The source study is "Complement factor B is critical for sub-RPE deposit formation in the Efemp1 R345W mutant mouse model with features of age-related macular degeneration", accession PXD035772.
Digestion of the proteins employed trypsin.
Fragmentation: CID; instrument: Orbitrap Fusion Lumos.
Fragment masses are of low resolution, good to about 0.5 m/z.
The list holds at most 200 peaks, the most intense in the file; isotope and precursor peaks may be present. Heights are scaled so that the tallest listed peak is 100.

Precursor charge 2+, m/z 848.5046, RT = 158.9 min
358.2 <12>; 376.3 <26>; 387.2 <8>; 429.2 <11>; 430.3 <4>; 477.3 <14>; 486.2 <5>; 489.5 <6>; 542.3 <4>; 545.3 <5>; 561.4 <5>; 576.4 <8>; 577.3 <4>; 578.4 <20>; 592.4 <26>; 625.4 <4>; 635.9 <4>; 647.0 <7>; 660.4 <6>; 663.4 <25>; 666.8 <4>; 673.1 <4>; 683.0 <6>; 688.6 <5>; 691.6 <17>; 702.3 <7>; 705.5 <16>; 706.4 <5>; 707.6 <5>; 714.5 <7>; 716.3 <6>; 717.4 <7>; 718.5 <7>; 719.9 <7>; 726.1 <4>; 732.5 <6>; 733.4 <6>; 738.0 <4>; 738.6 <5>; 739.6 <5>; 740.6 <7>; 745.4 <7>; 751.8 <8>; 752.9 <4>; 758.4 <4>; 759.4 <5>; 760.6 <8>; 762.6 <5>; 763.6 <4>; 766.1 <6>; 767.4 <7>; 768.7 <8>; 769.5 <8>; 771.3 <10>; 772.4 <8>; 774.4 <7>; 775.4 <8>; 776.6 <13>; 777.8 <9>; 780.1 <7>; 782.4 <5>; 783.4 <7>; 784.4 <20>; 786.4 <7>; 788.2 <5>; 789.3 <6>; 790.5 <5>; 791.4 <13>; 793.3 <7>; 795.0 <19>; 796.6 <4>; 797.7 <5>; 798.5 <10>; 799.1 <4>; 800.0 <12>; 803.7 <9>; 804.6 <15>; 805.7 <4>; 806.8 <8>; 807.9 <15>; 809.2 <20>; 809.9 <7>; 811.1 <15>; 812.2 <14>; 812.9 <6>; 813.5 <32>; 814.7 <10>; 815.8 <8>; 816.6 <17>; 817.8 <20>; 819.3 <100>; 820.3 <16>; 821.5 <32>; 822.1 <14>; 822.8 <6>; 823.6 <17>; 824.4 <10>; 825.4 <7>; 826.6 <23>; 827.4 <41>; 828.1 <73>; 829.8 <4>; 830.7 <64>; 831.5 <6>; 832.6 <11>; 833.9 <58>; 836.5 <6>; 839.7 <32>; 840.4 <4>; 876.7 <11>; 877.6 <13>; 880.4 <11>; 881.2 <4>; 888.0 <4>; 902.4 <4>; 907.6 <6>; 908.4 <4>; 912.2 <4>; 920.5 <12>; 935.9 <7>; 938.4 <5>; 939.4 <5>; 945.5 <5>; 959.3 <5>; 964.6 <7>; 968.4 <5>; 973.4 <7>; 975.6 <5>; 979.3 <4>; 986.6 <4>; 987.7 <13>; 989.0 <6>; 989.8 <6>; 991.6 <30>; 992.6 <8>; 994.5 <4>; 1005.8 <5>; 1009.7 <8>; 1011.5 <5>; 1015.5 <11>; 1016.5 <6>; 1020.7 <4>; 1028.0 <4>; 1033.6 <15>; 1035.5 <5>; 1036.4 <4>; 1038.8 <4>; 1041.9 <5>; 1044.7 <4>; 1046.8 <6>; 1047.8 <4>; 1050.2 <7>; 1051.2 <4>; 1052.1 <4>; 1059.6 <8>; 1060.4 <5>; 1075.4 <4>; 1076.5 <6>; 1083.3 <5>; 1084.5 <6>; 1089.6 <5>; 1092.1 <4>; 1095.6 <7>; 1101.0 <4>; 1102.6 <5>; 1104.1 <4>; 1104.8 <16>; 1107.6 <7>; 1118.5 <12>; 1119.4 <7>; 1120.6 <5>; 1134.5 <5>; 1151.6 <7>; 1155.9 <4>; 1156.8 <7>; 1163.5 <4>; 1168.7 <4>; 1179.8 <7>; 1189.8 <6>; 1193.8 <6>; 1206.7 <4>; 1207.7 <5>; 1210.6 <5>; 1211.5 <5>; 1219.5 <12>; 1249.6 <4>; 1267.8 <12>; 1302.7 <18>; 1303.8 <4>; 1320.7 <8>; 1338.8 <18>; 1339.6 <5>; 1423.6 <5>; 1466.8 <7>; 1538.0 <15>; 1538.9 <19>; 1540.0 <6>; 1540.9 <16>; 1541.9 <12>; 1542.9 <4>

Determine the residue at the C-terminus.
It is lysine (K).

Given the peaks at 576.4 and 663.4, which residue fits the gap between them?
The spacing of 87.0 matches serine (S), whose residue mass is 87.0.

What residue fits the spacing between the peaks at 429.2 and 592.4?
The two peaks differ by 163.2; this matches tyrosine (Y), residue mass 163.1.

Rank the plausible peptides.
{"[+229.1629]-QAYLNTISSLK[+229.1629]": "high"}

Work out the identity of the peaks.
376.3: y1+
489.5: y2+
576.4: y3+
663.4: y4+
776.6: y5+
877.6: y6+
991.6: y7+
1104.8: y8+
1267.8: y9+
1338.8: y10+
358.2: b1+
429.2: b2+
592.4: b3+
705.5: b4+
819.3: b5+
920.5: b6+
1033.6: b7+
1207.7: b9+
1320.7: b10+
1302.7: b10-H2O+
839.7: precursor-H2O++
430.3: b2+ isotope
706.4: b4+ isotope
820.3: b5+ isotope
992.6: y7+ isotope
1339.6: y10+ isotope

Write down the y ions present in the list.
y1, y2, y3, y4, y5, y6, y7, y8, y9 and y10.

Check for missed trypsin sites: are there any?
There are none.

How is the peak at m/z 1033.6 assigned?
m/z 1033.6 = b7+; the first 7 residues (QAYLNTI), charge 1+.